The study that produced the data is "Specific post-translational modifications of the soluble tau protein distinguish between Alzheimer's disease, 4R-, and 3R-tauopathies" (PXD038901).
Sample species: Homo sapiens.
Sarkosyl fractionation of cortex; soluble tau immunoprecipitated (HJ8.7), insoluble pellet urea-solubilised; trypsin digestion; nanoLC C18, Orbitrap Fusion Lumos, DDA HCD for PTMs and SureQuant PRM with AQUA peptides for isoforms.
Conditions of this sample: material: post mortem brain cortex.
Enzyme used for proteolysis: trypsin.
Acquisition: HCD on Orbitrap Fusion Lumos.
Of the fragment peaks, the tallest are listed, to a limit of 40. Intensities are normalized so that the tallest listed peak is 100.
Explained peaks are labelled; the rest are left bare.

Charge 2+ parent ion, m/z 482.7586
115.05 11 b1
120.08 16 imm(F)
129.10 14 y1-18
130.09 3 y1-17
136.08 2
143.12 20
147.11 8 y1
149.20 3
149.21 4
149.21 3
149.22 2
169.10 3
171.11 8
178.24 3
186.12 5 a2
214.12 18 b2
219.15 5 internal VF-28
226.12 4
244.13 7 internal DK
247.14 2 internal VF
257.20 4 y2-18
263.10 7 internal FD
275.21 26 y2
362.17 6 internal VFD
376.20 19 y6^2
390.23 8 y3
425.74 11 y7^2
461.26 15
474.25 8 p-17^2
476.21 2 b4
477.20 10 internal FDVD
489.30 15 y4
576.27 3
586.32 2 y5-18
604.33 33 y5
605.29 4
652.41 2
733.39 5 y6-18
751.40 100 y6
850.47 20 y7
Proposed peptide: [Carbamyl]-AVFDVDKK
Match confidence: 0.85
Could also be: none of these (prob. 0.15)
Modifications: carbamylation on the N-terminus; Matched intensity: 83%; Species: Homo sapiens; Observed mass: 963.503 Da; Order not shown by the fragments: none